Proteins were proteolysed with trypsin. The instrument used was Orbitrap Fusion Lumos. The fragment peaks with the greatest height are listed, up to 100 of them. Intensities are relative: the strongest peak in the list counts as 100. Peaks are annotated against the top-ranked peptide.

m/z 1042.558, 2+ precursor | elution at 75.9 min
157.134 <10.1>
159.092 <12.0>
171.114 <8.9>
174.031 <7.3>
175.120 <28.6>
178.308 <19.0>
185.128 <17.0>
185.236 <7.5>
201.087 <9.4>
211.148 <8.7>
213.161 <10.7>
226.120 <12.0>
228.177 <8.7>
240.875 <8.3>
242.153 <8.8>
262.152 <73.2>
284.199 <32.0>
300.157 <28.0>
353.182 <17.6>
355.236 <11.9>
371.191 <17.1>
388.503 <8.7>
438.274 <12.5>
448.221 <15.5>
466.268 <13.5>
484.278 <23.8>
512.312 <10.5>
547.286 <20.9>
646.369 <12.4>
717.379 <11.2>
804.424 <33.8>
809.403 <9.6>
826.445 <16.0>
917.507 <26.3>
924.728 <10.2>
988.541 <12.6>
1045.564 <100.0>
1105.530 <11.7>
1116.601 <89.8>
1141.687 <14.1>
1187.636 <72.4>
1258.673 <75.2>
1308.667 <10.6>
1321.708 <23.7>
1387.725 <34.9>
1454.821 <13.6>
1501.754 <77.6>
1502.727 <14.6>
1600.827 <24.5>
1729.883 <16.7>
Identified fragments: 1045.564 y_11, 1116.601 y_12, 1501.754 y_16, 1258.673 y_14, 262.152 y_2, 1187.636 y_13, 1387.725 y_15, 804.424 y_8, 284.199 b_3, 175.120 y_1, 300.157 internal VAE, 917.507 y_9, 1600.827 y_17, 484.278 b_5, 547.286 y_5, 185.128 b_2, 1729.883 y_18, 826.445 b_8, 448.221 y_4, 466.268 b_5-18, 988.541 y_10, 355.236 b_4, 717.379 y_7, 213.161 internal IV, 157.134 a_2, 809.403 b_8-17, 201.087 internal AE, 171.114 internal VA, 242.153 internal GAL
Candidate: AIVAEVNEAAAGALSAVVADSR, 99%
Elemental formula: C88H150N26O32
Monoisotopic mass: 2083.0909 Da
Intensity explained: 78%
Backbone bonds with an ion: 18 of 21
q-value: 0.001
Observed mass: 2083.101 Da